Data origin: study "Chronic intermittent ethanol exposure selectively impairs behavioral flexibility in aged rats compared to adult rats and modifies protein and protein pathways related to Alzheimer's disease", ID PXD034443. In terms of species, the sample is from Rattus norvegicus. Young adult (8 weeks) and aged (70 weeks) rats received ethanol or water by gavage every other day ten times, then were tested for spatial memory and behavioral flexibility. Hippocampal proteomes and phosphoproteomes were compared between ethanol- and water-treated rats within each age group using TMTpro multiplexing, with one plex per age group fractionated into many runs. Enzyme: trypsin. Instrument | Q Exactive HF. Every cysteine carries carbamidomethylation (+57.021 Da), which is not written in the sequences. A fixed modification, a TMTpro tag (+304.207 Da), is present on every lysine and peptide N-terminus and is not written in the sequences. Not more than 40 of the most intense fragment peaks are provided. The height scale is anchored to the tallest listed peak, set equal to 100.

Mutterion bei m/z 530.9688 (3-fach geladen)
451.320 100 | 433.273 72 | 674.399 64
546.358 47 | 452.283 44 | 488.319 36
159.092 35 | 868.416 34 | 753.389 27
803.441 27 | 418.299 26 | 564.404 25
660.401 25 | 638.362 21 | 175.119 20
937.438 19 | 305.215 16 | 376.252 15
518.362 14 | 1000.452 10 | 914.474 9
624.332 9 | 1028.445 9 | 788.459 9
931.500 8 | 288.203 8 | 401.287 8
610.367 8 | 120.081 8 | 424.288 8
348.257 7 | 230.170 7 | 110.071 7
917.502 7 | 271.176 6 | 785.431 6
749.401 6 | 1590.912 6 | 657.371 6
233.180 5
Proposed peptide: AGLNQEWSLIR (prob. 0.99)
Modified residues: only the fixed ones; Molecular formula: C65[13C]7H116N18[15N]2O20; Error: -0.3 ppm; Backbone bonds with an ion: 10 of 10; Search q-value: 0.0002; Order taken from the database: none
Assigned peaks:
159.09 immonium W
175.12 y1
271.18 y2-NH3
288.20 y2
305.22 intact tag
348.26 a1
376.25 b1
401.29 y3
433.27 b2
488.32 y4
518.36 a3
546.36 b3
657.37 y5-NH3
660.40 b4
674.40 y5
785.43 y6-H2O
788.46 b5
803.44 y6
914.47 y7-NH3
917.50 b6
931.50 y7